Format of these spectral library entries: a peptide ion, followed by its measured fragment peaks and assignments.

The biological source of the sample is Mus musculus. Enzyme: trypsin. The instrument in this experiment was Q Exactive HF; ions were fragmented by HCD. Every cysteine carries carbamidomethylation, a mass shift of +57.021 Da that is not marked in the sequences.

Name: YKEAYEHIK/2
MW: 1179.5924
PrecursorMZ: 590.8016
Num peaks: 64
129.102 100 y(1)-H2O
130.086 8 y(1)-NH3
136.075 19 imm. Y
147.112 18 y(1)
155.117 8
158.092 9
175.118 5
186.086 8
201.086 2
218.149 9
225.122 8
226.116 4
240.132 3
243.131 3
244.127 8
247.142 3
251.148 3
260.195 4 y(2)
261.154 8
275.137 3 b(2)-NH3
286.138 3
292.164 7 b(2)
312.153 4
313.148 2
315.165 12
329.181 5 KEA internal
330.163 3
331.159 3
339.202 3
347.191 4
348.186 8
356.107 3
357.212 3
374.118 5
392.180 3
397.254 7 y(3)
421.206 5 b(3)
428.248 7
461.208 3 b(7)^2
461.271 3
478.228 5
500.758 3 y(8)-NH3^2
501.209 3 AYEH internal
509.270 7 y(8)^2
526.298 3 y(4)
545.308 2
546.295 4
563.318 10
572.302 2
573.251 8
573.300 4
612.238 2
614.292 3
630.250 9
689.360 5 y(5)
709.372 3
743.333 6
758.345 2
760.397 11 y(6)
871.427 7 y(7)-H2O
889.438 29 y(7)
921.404 3 b(7)
924.459 6
995.498 5
Estimated probability: 99%

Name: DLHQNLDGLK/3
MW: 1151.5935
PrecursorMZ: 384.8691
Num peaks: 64
120.080 24
127.086 6
129.102 69 y(1)-H2O
130.086 61 y(1)-NH3
136.075 41
141.102 7
143.117 17
147.112 100 y(1)
155.092 5
157.133 4
158.092 7
167.081 6
169.133 5
173.128 6
175.118 70
183.112 7
187.143 5
197.128 7
201.122 46 a(2)
217.132 15
229.117 6 b(2)
244.164 12
251.148 11 LH internal
255.143 6
260.195 15 y(2)
266.123 13 HQ internal
273.617 5
281.111 6
282.131 7
283.151 5
286.137 5 LDG internal
300.149 5
317.217 71 y(3)
321.154 6
326.119 7
330.159 9
331.139 7
338.673 15
347.186 5
348.165 8 b(3)-H2O
349.233 8
366.175 27 b(3)
367.244 8
368.228 10
380.166 11 HQN internal
383.202 9
414.233 16 y(4)-H2O
432.243 70 y(4)
445.228 4
454.234 5 y(8)-NH3^2
462.746 7 y(8)^2
494.232 25 b(4)
521.245 6
522.240 6
523.241 8
545.329 8 y(5)
563.254 8
573.238 5
574.223 6
580.280 9 a(5)
591.249 17 b(5)-NH3
608.276 45 b(5)
613.365 8
645.365 5
Estimated probability: 99%

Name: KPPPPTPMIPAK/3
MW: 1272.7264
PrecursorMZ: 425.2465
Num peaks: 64
120.080 83
126.055 3
129.102 44 y(1)-H2O
130.086 19 y(1)-NH3
136.075 8
147.112 29 y(1)
155.081 9
171.076 3
171.149 4
175.118 15
177.102 100
182.092 3
183.076 4
183.112 3
189.086 4
195.112 4
200.138 5 y(2)-H2O
201.105 4
201.122 4 y(2)-NH3
205.096 17
209.139 3
212.102 3
215.138 4
218.149 14 y(2)
226.154 4 b(2)
228.133 4
229.099 4
232.164 6
237.133 8
240.133 3
258.143 4
275.170 20
286.151 4
286.680 3
303.176 6
311.134 3
315.167 3
315.201 19 y(3)
318.191 10
323.207 7 b(3)
328.692 4 y(6)^2
331.232 3
336.202 22
356.691 4
390.197 10
402.244 17 b(4)-H2O
417.209 4
420.259 10 b(4)
428.248 3
428.285 3 y(4)
440.175 3
463.250 9
501.312 38
503.280 5
547.296 9
560.301 19
569.185 7
591.312 4
600.383 9
629.323 4
647.334 72
656.378 6 y(6)
657.317 5
676.339 15
Estimated probability: 99%

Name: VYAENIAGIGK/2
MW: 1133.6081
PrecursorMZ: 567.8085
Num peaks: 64
120.080 5
129.102 9 y(1)-H2O
130.086 3 y(1)-NH3
136.075 100 imm. Y
147.112 5 y(1)
173.091 3 AE-CO internal
175.118 4
186.123 3 y(2)-H2O
193.096 9
200.138 3 NI-CO internal
201.086 4 AE internal
204.133 16 y(2)
207.112 9 YA-CO internal
215.138 2
221.091 3
228.133 2 NI internal
235.107 6 YA internal
235.143 70 a(2)
242.148 2 IAG internal
244.091 2 EN internal
263.137 24 b(2)
290.111 2
299.170 2 NIA internal
308.122 1
315.128 7 AEN internal
317.217 5 y(3)
334.174 4 b(3)
339.164 2 ENI-H2O internal
356.191 3 NIAG internal
357.173 1 ENI internal
364.149 2 YAE internal
374.238 17 y(4)
383.190 1
400.217 3
410.202 1
428.212 4 AENI internal
445.275 19 y(5)
468.205 1
478.192 1 YAEN internal
485.233 2
499.248 2
539.243 3
556.270 6
558.358 6 y(6)
577.294 3
578.295 5
581.291 1
624.333 1
641.359 2
652.328 3
669.354 3
672.402 12 y(7)
676.360 2
677.362 5
783.434 3 y(8)-H2O
784.427 1
801.444 15 y(8)
824.430 1
825.433 2
854.470 2 y(9)-H2O
872.480 45 y(9)
911.463 2
912.465 5
1035.543 12 y(10)
Estimated probability: 99%